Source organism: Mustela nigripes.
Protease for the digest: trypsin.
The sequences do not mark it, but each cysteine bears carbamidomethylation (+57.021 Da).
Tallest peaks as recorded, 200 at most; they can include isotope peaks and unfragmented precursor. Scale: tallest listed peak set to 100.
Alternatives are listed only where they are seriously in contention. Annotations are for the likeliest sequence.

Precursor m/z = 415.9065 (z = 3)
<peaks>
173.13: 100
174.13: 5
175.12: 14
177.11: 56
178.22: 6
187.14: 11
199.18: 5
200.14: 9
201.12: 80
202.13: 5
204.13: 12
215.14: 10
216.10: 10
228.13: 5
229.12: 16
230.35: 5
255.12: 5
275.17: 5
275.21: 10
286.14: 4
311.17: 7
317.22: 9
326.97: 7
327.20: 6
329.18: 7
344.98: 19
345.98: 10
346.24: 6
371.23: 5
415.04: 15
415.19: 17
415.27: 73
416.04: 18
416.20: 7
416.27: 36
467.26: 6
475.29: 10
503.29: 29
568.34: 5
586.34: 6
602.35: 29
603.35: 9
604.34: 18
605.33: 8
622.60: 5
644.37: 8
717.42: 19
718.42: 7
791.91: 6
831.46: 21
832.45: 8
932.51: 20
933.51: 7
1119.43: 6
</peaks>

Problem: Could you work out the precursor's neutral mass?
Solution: Multiplying (m/z − 1.00728) by 3 gives a neutral mass of 1244.698 Da.

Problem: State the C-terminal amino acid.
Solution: Residue: lysine (K).

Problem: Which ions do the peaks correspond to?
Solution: 275.21 y2, 346.24 y3, 475.29 y4, 604.34 y5, 717.42 y6, 831.46 y7, 932.51 y8, 201.12 b2, 173.13 a2, 187.14 int LT-CO, 200.14 int AK, 215.14 int LT, 216.10 int TN, 228.13 int NL, 311.17 int LTN-H2O, 329.18 int LTN, 174.13 a2 M+1, 202.13 b2 M+1, 718.42 y6 M+1, 832.45 y7 M+1, 933.51 y8 M+1

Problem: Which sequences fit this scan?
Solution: SLLTNLEEAKK (99%)